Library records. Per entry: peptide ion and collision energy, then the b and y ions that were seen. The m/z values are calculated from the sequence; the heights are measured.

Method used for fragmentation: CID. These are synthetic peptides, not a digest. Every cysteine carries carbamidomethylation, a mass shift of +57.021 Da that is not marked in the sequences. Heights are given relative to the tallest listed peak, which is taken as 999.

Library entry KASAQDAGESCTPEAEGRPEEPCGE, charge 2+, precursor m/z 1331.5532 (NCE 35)
462.165	170	y4
486.267	30	b5
591.208	30	y5
601.294	350	b6
603.756	10	b12++
672.331	70	b7
729.353	40	b8
817.303	220	y7
858.395	210	b9
859.343	80	y15++
902.859	10	y16++
923.405	30	b18++
945.427	60	b10
967.381	20	y17++
971.932	10	b19++
973.404	80	y8
995.891	60	y18++
1030.426	809	y9
1031.410	380	y19++
1036.453	110	b20++
1088.923	30	y20++
1100.974	519	b21++
1105.458	90	b11
1149.501	30	b22++
1159.468	230	y10
1188.471	120	y22++
1206.505	290	b12
1229.516	40	b23++
1230.505	539	y11
1231.987	280	y23++
1258.027	30	b24++
1267.506	130	y24++
1303.558	10	b13
1359.548	40	y12
1432.601	190	b14
1456.601	999	y13
1503.638	80	b15
1557.649	230	y14
1632.681	260	b16
1689.702	30	b17
1717.679	140	y15
1804.711	380	y16
1845.803	190	b18
1933.754	50	y17
1990.775	190	y18

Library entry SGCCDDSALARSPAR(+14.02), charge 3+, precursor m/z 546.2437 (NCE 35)
305.091	92	b3
336.201	34	y6++
392.743	34	y7++
428.262	23	y8++
465.122	23	b4
471.778	115	y9++
529.291	103	y10++
580.149	23	b5
586.805	195	y11++
666.820	999	y12++
695.176	11	b6
746.835	184	y13++
775.346	23	y14++

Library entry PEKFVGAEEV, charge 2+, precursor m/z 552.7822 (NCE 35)
227.103	120	b2
247.129	60	y2
355.198	130	b3
365.200	20	b7++
376.171	60	y3
429.721	100	b8++
439.735	30	y8++
447.209	40	y4
494.243	999	b9++
502.266	210	b4
504.230	290	y5
601.334	400	b5
603.298	100	y6
658.356	110	b6
729.393	280	b7
750.367	100	y7
858.436	350	b8
878.462	290	y8
987.478	110	b9
1007.504	70	y9

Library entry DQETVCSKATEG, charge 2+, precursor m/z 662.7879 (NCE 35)
205.082	53	y2
244.093	184	b2
296.650	53	y6++
306.130	131	y3
373.135	131	b3
376.666	131	y7++
377.167	79	y4
474.183	131	b4
474.708	53	b8++
476.724	53	y9++
505.262	131	y5
510.227	53	b9++
541.245	53	y10++
560.751	210	b10++
573.251	210	b5
592.294	237	y6
605.274	105	y11++
625.272	999	b11++
733.282	105	b6
752.324	789	y7
820.314	105	b7
851.393	237	y8
948.409	131	b8
952.440	237	y9
1019.446	394	b9
1081.483	210	y10
1120.494	579	b10

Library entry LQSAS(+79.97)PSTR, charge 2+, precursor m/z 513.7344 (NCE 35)
175.119	40	y1
242.150	470	b2
276.167	20	y2
329.182	90	b3
363.199	20	y3
400.219	60	b4
457.192	110	y8++
460.251	270	y4
567.217	20	b5
627.250	100	y5
698.287	140	y6
785.319	999	y7

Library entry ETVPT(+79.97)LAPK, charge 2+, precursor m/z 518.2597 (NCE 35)
231.098	20	b2
244.166	220	y2
315.203	140	y3
330.166	50	b3
353.680	829	y6++
403.215	70	y7++
427.219	20	b4
428.287	30	y4
453.738	10	y8++
608.233	60	b5
609.301	70	y5
706.354	999	y6
721.317	10	b6
792.354	20	b7
805.422	50	y7

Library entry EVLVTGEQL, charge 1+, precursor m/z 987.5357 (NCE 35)
342.202	40	b3
389.203	10	y3
441.271	100	b4
446.225	40	y4
542.318	180	b5
547.272	749	y5
599.340	90	b6
646.341	360	y6
728.383	709	b7
759.425	370	y7
856.441	999	b8
858.493	30	y8

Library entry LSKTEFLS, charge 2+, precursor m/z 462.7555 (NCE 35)
201.123	120	b2
219.134	67	y2
329.218	53	b3
353.692	40	b6++
366.202	80	y3
406.213	13	y7++
410.234	999	b7++
430.266	53	b4
495.245	13	y4
559.309	133	b5
596.293	40	y5
706.377	413	b6
724.388	360	y6
811.420	160	y7
819.461	613	b7

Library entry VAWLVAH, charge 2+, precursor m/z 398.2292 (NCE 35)
156.077	20	y1
171.113	330	b2
227.114	40	y2
313.176	400	y5++
326.182	180	y3
348.695	30	y6++
357.192	150	b3
439.266	250	y4
470.276	110	b4
569.345	60	b5
625.346	999	y5
640.382	10	b6
696.383	80	y6

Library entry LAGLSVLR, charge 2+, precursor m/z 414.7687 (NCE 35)
175.119	30	y1
185.128	330	b2
242.150	90	b3
288.203	50	y2
322.708	20	y6++
355.234	190	b4
358.227	20	y7++
387.271	90	y3
442.266	30	b5
474.303	529	y4
541.334	20	b6
587.388	50	y5
644.409	999	y6
654.419	10	b7
715.446	120	y7

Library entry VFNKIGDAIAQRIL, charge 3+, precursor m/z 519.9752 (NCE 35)
245.186	20	y2
247.144	80	b2
265.176	20	y4++
300.695	200	y5++
357.237	130	y6++
361.187	20	b3
387.711	20	b7++
392.756	20	y7++
401.287	130	y3
423.229	140	b8++
478.780	20	y9++
479.771	340	b9++
489.282	40	b4
529.346	430	y4
535.322	20	y10++
579.319	80	b11++
599.369	40	y11++
600.383	999	y5
602.366	50	b5
656.391	649	y12++
657.370	210	b12++
713.912	699	b13++
729.925	90	y13++
774.414	30	b7
784.504	20	y7
845.452	370	b8
958.536	100	b9
1029.573	10	b10

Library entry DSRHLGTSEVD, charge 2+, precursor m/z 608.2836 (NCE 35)
233.113	20	y2
359.167	20	b3
384.193	20	b7++
427.709	40	b8++
449.188	20	y4
492.231	529	b9++
496.226	60	b4
507.254	20	y9++
541.765	999	b10++
550.770	380	y10++
666.332	40	b6
720.341	30	y7
767.379	70	b7
854.411	20	b8
857.400	20	y8
983.454	80	b9

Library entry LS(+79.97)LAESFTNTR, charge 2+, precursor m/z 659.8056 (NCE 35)
276.167	90	y2
281.090	60	b2
390.210	190	y3
394.174	70	b3
427.704	20	y7++
463.222	30	y8++
465.211	160	b4
491.257	460	y4
519.764	50	y9++
594.253	250	b5
603.264	130	y10++
638.326	340	y5
681.286	10	b6
725.358	999	y6
828.354	20	b7
854.400	569	y7
925.437	300	y8
1038.521	150	y9
1043.444	30	b9
1144.492	20	b10
1205.520	10	y10

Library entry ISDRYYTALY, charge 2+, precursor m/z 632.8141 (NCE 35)
182.081	30	y1
295.165	160	y2
366.202	20	y3
467.250	60	y4
472.251	120	b4
485.735	500	b8++
532.756	20	y8++
542.277	999	b9++
576.272	20	y9++
798.378	110	b6
899.426	100	b7
970.463	589	b8
1064.505	20	y8
1083.547	290	b9